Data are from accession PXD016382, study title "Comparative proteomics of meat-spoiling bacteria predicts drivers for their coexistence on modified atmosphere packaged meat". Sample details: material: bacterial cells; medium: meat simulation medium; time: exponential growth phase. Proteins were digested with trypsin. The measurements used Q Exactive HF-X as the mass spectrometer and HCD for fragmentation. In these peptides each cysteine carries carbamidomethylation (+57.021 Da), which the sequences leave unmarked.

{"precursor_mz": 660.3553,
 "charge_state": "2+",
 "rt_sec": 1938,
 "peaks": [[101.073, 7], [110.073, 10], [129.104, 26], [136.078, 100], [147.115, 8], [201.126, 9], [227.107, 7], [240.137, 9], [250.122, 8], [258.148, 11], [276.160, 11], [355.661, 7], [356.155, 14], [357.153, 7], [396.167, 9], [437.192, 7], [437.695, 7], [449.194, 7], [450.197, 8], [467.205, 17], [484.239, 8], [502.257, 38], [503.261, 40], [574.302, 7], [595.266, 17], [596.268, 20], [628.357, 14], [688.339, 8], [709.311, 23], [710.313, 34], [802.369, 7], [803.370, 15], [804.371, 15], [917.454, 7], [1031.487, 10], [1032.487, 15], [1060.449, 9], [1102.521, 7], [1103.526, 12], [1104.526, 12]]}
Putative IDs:
1. KEIEVVDAAAM(+15.99)K (60%)
2. another sequence or form (40%)
Explained peaks: y1 (147.115); b2 (258.148); b2-H2O (240.137)